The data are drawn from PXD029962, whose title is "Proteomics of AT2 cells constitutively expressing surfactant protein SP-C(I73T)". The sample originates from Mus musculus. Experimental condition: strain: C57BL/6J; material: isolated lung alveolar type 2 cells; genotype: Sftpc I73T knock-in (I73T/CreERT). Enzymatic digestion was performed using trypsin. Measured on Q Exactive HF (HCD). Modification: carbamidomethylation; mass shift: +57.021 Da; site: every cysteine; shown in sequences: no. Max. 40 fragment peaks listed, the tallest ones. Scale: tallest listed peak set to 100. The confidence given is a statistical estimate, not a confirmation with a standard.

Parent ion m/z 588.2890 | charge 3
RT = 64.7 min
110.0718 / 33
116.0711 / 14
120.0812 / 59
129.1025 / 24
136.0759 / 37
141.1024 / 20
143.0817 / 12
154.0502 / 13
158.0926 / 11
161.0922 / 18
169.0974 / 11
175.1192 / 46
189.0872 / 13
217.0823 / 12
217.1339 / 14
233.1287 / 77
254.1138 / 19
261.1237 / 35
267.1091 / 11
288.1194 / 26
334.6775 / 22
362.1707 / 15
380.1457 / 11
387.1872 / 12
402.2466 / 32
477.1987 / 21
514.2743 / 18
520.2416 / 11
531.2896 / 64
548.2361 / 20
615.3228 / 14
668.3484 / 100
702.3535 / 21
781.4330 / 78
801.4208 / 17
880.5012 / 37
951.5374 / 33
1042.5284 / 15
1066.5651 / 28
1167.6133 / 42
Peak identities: 175.1192 y1+ +R | 402.2466 y3+ +VQ | 531.2896 y4+ +E | 668.3484 y5+ +H | 334.6775 y5++ | 781.4330 y6+ +I | 880.5012 y7+ +V | 951.5374 y8+ +A | 1066.5651 y9+ +D | 1167.6133 y10+ +T | 189.0872 b2+ +TS | 158.0926 y1-NH3+ | 161.0922 a2+ | 217.0823 int TD | 233.1287 int PY-CO | 261.1237 int PY | 267.1091 int HE | 288.1194 int TDA | 362.1707 int PYT | 380.1457 int YTD | 387.1872 int TDAV | 477.1987 int PYTD | 548.2361 int PYTDA | 110.0718 Imm-H | 136.0759 Imm-Y
Possible identities: {"TSM[Oxidation]PYTDAVIHEVQR": "almost certain, 99%"}
Calculated mass: 1761.8356 Da | Precursor mass error: +5.4 ppm | Explained intensity: 75% | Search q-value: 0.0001 | Protein: Cytochrome P450 2F2 (Cyp2f2, P33267) | Protein positions: 344-358 | Taxon: Mus musculus | Measured neutral mass: 1761.845 Da | Order taken from the database: T1-S2, M3-Y5, V13-Q14